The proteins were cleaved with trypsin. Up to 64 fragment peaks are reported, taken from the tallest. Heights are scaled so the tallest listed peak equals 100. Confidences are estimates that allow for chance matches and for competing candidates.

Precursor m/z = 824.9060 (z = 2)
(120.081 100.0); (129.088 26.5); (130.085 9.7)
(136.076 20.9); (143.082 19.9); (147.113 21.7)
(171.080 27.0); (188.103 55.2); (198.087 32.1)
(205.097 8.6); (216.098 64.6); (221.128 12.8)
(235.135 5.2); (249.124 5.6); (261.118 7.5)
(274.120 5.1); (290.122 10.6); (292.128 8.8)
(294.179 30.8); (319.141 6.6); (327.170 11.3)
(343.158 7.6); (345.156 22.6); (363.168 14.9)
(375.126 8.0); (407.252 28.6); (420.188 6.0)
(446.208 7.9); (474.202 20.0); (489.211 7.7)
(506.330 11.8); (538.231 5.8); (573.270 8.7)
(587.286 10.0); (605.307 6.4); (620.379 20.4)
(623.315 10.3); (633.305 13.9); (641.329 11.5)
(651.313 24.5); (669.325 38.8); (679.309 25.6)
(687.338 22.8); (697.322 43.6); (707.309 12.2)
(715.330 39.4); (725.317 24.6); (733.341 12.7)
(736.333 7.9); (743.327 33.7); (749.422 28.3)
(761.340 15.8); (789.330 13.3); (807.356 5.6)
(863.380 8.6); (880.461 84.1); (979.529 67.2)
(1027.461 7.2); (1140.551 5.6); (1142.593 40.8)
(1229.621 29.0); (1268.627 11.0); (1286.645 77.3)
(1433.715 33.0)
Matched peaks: {"120.081": "immonium F", "130.085": "y1-NH3", "136.076": "immonium Y", "147.113": "y1", "188.103": "a2", "198.087": "b2-H2O", "205.097": "internal-FG", "216.098": "b2", "221.128": "internal-TF-CO", "249.124": "internal-TF", "274.120": "internal-FGS-H2O", "292.128": "internal-FGS", "294.179": "y2", "343.158": "internal-ENV", "345.156": "b3-H2O", "363.168": "b3", "420.188": "b4", "474.202": "internal-VMEN", "489.211": "b5-H2O", "506.330": "y4", "620.379": "y5", "749.422": "y6", "880.461": "y7", "979.529": "y8", "1142.593": "y9", "1229.621": "y10", "1268.627": "y11-H2O", "1286.645": "y11", "1433.715": "y12"}
Putative IDs: {"NTFGSYVMENVLFK": "99%"}
Monoisotopic mass: 1647.7967 Da
Mass error: +0.5 ppm
Explained intensity: 60%